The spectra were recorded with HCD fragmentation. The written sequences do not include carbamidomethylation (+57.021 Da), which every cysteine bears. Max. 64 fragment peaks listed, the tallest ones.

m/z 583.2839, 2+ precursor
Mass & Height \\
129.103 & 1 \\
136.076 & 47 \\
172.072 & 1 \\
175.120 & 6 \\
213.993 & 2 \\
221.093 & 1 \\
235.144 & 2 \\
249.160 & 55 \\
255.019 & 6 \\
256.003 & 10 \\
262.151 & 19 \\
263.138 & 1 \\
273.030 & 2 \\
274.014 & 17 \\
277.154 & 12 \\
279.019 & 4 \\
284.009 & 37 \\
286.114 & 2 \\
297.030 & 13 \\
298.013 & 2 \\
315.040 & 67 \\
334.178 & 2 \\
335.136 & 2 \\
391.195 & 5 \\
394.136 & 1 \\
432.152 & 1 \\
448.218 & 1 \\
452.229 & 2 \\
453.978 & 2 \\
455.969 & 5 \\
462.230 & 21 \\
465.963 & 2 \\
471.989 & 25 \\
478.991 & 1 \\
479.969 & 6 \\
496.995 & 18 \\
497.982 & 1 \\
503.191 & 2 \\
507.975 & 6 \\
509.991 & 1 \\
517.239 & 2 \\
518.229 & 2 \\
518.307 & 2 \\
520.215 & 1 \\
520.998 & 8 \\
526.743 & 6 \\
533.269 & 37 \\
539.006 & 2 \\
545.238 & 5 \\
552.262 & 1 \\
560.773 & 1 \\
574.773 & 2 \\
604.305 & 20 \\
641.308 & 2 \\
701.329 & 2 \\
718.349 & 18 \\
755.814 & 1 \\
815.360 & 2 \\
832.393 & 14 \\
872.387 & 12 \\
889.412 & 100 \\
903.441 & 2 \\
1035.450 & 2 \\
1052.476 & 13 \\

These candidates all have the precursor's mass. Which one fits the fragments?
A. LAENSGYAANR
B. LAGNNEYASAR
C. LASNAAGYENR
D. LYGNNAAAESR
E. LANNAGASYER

The answer is D. b and y ions matched: 3 for A, 3 for B, 3 for C, 14 for D and 3 for E.

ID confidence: confident, 99%
Explained peaks: 136.08 is imm Y, 172.07 is int. GN, 175.12 is y1, 221.09 is int. YG, 249.16 is a2, 262.15 is y2, 277.15 is b2, 286.11 is int. GNN, 334.18 is b3, 335.14 is int. YGN, 391.20 is y3, 448.22 is b4, 462.23 is y4, 518.23 is y10-NH3 2+, 526.74 is y10 2+, 533.27 is y5, 545.24 is b5-NH3, 574.77 is prec-NH3 2+, 604.31 is y6, 701.33 is y7-NH3, 718.35 is y7, 815.36 is y8-NH3, 832.39 is y8, 872.39 is y9-NH3, 889.41 is y9, 1035.45 is y10-NH3, 1052.48 is y10